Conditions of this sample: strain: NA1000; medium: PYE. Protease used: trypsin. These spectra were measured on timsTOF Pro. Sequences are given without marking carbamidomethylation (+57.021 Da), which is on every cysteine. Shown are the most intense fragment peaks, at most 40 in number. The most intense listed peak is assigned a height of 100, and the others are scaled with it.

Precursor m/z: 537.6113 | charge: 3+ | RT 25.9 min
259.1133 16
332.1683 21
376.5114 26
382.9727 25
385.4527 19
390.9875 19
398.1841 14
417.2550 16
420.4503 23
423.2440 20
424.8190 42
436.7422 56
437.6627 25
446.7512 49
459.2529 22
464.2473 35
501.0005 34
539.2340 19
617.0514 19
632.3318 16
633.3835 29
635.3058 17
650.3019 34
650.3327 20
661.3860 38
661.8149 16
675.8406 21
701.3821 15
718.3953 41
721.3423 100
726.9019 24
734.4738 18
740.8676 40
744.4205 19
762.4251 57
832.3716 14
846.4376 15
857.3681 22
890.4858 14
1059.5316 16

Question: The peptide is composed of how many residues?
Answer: 14 residues in total.

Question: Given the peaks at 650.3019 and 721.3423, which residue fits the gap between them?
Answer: The step is 71.0404; alanine (A) has residue mass 71.0371 and matches it.

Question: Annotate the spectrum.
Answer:
- 464.2473: y(4)
- 650.3019: y(6)
- 721.3423: y(7)
- 675.8406: y(12)++
- 417.2550: b(3)
- 661.3860: b(5)
- 762.4251: b(6)
- 890.4858: b(7)
- 832.3716: y(8)-NH3
- 740.8676: y(13)-NH3++
- 744.4205: b(6)-H2O
- 436.7422: b(7)-H2O++
- 1059.5316: b(9)-NH3
- 633.3835: a(5)

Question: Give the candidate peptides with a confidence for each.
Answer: LFRPFTQADASTTR (99%)